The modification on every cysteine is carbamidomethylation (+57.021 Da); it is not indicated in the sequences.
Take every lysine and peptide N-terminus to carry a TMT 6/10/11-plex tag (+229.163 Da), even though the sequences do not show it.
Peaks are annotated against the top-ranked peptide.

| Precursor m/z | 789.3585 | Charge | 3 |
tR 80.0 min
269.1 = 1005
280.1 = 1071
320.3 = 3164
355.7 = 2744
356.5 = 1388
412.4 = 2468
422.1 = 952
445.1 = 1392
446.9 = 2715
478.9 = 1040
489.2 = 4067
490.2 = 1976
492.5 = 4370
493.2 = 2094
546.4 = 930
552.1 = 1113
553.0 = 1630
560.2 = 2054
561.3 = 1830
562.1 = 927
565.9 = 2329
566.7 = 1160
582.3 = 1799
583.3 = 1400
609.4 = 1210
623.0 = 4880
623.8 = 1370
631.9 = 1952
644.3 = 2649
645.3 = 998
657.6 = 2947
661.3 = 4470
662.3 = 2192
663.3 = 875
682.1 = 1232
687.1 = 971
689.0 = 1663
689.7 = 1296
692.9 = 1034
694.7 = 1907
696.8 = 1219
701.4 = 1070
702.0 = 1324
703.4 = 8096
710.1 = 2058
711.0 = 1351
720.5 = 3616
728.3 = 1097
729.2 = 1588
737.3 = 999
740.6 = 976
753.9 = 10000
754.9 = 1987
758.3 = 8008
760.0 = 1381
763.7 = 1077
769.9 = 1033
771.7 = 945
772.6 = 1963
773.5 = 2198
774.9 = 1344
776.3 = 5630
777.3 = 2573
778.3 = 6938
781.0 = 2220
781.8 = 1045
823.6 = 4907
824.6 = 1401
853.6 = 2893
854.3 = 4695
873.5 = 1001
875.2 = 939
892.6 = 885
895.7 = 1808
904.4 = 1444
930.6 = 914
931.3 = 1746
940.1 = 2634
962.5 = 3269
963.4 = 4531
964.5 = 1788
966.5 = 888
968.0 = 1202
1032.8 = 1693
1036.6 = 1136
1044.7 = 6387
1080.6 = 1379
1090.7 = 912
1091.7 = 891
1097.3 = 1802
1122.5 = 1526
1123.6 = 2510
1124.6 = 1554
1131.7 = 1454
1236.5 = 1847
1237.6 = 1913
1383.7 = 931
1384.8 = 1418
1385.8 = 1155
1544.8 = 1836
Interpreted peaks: y4 489.2; y5 560.2; y6 661.3; y7 776.3; y8 962.5; y9 1122.5; y10 1236.5; y11 1383.7; y12^2 772.6; b2 445.1; b3 582.3; b4^2 320.3; b5^2 355.7; b6 823.6; b6^2 412.4; b7^2 492.5; b8^2 565.9; b9^2 623.0; b12^2 853.6; b15^2 968.0; y6 M+1 662.3; y7 M+1 777.3; b6 M+1 824.6
Call: TNHGAICFNCWDTAGQER
Probability correct: 0.99
Modifications: only the fixed ones
Calculated monoisotopic mass: 2365.0531 Da
Precursor error: +0.2 ppm
Explained intensity: 30%
Neutral mass: 2365.054 Da
Stretches of unproven order: T1-N2, Q16-R18

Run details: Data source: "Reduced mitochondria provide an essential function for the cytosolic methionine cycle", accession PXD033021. In terms of species, the sample is from Paratrimastix pyriformis. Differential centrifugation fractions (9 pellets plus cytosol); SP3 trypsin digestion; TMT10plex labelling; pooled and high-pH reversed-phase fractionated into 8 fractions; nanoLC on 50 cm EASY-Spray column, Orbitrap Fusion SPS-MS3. Sample conditions: material: cells; tmt channels: differential centrifugation subcellular fractions (LOPIT). The protein sample was treated with trypsin for digestion. Recorded with CID fragmentation (instrument: Orbitrap Fusion). The fragment scans are low resolution (about ±0.5 m/z).